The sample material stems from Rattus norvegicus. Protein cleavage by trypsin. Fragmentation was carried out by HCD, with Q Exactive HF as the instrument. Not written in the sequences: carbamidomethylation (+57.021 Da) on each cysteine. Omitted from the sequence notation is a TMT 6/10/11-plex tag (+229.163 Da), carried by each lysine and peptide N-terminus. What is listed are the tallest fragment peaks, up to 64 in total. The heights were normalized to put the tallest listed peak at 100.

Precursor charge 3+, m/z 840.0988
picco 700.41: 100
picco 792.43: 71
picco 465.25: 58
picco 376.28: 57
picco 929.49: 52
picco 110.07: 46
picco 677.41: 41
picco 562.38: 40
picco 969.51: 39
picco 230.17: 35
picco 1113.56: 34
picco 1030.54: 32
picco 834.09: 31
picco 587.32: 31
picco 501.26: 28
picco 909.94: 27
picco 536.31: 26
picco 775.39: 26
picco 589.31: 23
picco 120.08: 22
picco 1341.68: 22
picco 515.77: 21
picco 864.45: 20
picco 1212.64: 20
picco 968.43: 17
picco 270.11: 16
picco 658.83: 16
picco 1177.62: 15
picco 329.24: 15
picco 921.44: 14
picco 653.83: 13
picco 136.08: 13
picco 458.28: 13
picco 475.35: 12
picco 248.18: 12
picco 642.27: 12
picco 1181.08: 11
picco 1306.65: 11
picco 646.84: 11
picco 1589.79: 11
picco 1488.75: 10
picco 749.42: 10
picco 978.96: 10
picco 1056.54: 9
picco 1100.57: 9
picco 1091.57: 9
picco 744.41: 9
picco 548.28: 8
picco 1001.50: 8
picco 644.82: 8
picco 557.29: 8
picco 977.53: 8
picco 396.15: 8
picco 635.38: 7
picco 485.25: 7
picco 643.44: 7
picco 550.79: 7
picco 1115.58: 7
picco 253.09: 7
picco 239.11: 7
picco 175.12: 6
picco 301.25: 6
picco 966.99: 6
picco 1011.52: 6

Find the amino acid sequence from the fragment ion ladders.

Precursor m/z = 840.0988, charge = 3+, neutral mass = 2517.275 Da.

y ions, from the C-terminus, starting at water plus a proton (19.018):
y1 376.28: +357.26 = K(+229.16)
y2 475.35: +99.07 = V
y3 562.38: +87.03 = S
y4 677.41: +115.03 = D
y5 792.43: +115.02 = D
y6 929.49: +137.06 = H
y7 1030.54: +101.05 = T
y8 1177.62: +147.08 = F
y9 1306.65: +129.03 = E
How far from the last y ion to MH+? 1211.63 = a gap that this step does not resolve

Beginning at a proton (1.007), read the b ions from the N-terminus:
b1 329.24: +328.23 = V with the terminal +229.16
b2 458.28: +129.04 = E
b3 587.32: +129.04 = E
b4 700.41: +113.09 = L/I
b(n) 969.51: +269.10 = a gap that this step does not resolve
b(n) 1056.54: +87.03 = S
b(n) 1113.56: +57.02 = G
b(n) 1212.64: +99.08 = V
b(n) 1341.68: +129.04 = E
b(n) 1488.75: +147.07 = F
b(n) 1589.79: +101.04 = T

So far the sequence reads VEEL[gap 269.10]SGVEFTHDDSVK, with masses in place of the unread parts. I and L are not distinguished.

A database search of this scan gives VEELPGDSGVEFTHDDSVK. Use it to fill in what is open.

PGD accounts for the 269.10 gap (calc. 269.101).
Total: 2517.264 Da calculated, 2517.275 Da from the precursor.

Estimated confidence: 0.99
Annotation:
ion	m/z
imm. H	110.07
imm. F	120.08
whole tag	230.17
int(TH)	239.11
int(HD)	253.09
int(PGD)	270.11
a1	301.25
b1	329.24
y1	376.28
b2	458.28
y6(2+)	465.25
y2	475.35
y7(2+)	515.77
y3	562.38
b3	587.32
y8(2+)	589.31
y9-H2O(2+)	644.82
y9(2+)	653.83
y4	677.41
b4	700.41
y12(2+)	775.39
y5	792.43
precursor-H2O(3+)	834.09
y15(2+)	909.94
b15(2+)	921.44
y6	929.49
b7	969.51
b16(2+)	978.96
y7	1030.54
b8	1056.54
b9	1113.56
y8	1177.62
b10	1212.64
y9	1306.65
b11	1341.68
b12	1488.75
b13	1589.79